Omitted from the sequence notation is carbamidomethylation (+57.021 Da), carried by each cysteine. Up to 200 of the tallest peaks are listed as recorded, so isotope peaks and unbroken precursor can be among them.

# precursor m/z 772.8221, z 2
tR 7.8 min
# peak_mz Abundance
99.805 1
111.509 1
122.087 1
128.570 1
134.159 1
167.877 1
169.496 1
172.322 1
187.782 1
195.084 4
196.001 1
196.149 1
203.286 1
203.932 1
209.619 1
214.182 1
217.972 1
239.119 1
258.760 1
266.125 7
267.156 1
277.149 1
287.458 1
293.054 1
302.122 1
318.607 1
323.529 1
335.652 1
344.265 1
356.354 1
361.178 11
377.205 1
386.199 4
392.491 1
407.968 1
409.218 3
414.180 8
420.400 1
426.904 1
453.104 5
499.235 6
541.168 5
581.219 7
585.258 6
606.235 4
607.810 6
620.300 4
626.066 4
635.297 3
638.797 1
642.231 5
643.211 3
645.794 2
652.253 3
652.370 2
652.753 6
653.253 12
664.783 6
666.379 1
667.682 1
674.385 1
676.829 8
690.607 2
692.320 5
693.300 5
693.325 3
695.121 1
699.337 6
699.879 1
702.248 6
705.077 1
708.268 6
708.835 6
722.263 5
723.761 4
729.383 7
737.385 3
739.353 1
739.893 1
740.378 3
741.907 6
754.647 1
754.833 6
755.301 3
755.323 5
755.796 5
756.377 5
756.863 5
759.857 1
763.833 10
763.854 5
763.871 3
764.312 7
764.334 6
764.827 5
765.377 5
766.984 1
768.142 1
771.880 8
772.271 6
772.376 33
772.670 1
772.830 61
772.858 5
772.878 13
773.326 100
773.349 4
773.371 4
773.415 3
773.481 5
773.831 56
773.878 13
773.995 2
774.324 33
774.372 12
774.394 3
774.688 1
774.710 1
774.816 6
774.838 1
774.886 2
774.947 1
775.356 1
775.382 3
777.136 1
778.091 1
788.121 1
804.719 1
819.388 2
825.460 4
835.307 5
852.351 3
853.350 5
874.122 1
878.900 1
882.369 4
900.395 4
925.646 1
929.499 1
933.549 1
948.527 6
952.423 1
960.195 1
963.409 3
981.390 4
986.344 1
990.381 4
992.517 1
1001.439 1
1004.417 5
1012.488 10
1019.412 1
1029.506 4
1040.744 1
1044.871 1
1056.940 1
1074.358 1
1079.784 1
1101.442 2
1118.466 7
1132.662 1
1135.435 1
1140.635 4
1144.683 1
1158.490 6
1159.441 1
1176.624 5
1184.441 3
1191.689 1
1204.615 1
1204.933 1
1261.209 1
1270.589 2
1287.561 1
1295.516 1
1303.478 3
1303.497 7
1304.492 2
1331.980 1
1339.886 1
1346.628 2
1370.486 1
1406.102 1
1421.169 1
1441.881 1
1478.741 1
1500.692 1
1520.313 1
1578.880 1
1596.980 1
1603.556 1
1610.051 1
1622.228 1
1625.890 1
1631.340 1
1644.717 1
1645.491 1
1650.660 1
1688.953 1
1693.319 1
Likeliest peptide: LQGSCFCHGHADR
Confidence in the match: 95%
Runners-up: none close
Calculated mass: 1543.6409 Da | Source protein: Laminin subunit beta-3 (LAMB3, Q13751) | Residues: 246-258 | Measured neutral mass: 1543.630 Da | Residues whose order the peaks leave open: L1-Q2, G3-S4, C5-F6, G9-H10, A11-R13
Ion assignments:
361.178  y3
692.320  y6
852.351  y7
1159.441  y9
1303.497  y11
652.253  y11²⁺
386.199  b4
693.300  b6
990.381  b8
981.390  y8-H2O
835.307  b7-H2O
763.833  prec-H2O²⁺
764.312  prec-NH3²⁺
693.325  y6 isotope
1304.492  y11 isotope

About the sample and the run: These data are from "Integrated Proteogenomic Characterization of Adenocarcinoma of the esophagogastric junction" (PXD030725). Organism of origin: Homo sapiens. Proteomic and phosphoproteomic profiling of esophagogastric junction adenocarcinoma tumors and paired normal adjacent tissues from patients. The design supports tumor versus normal adjacent tissue comparisons and comparison of proteomic subtypes among tumors. Sample details: material: esophagogastric junction tissue. The protease used was trypsin. Tandem mass spectra were obtained on autoflex.